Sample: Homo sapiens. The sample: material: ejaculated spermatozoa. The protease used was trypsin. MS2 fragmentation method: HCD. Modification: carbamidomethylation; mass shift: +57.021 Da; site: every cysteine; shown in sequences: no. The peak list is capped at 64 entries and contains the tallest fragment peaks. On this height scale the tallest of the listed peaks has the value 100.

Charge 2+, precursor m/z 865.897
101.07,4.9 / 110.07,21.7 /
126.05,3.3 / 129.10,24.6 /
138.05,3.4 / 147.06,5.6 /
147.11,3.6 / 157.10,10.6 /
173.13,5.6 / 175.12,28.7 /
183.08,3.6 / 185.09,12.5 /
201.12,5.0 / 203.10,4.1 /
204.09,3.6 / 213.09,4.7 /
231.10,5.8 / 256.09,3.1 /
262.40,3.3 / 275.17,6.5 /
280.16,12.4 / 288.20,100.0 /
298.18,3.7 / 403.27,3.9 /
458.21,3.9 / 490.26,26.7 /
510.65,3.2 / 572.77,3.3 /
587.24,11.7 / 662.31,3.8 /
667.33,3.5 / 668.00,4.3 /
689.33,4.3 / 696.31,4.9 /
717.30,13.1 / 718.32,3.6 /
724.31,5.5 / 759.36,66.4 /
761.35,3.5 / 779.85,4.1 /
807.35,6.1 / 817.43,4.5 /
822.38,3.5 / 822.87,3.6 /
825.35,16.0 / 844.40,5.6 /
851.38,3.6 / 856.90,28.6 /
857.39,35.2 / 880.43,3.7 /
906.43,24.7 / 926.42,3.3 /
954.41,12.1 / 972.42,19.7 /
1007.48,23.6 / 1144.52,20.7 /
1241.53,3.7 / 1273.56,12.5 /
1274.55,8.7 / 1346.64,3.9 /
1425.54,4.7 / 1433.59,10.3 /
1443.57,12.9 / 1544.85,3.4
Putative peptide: SPLCEHTFPGDSDLR
P(correct): 0.99
PTMs: only the fixed ones
Molecular formula: C73H111N21O26S
Calculated mass: 1729.7730 Da
Intensity explained: 76%
Bond coverage: 12 of 14
From protein: Heat shock transcription factor, Y-linked (HSFY1, Q96LI6)
Location: 26-40
Species: Homo sapiens
Annotated peaks: 110.07 H immonium, 157.10 a2, 175.12 y1, 185.09 b2, 280.16 b3-H2O, 288.20 y2, 298.18 b3, 458.21 b4, 490.26 y4, 572.77 y10++, 587.24 b5, 662.31 y6, 696.31 a6, 717.30 y12++, 724.31 b6, 759.36 y7, 807.35 b7-H2O, 822.38 y14++, 825.35 b7, 856.90 precursor-H2O++, 857.39 precursor-H2O++ M+1, 906.43 y8, 954.41 b8-H2O, 972.42 b8, 1007.48 y9, 1144.52 y10, 1241.53 b11, 1273.56 y11, 1443.57 b13